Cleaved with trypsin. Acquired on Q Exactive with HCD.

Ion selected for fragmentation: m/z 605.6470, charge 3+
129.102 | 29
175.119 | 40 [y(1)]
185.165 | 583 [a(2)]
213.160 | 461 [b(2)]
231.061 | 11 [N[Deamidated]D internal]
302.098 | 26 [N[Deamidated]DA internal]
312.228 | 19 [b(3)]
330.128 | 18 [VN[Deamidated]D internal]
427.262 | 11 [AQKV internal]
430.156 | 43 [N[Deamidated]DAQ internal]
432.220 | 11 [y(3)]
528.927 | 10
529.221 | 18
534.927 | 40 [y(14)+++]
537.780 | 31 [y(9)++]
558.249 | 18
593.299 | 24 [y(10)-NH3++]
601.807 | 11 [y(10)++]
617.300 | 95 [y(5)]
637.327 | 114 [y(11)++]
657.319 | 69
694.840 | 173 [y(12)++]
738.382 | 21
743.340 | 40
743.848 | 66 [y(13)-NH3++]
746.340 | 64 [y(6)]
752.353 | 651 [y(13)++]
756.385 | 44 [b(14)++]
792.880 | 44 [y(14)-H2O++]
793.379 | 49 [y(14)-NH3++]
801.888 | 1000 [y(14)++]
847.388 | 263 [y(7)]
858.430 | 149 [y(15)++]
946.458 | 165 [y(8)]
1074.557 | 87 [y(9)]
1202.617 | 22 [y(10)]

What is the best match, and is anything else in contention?
VLVN[Deamidated]DAQKVTEGQQER (prob. 99%)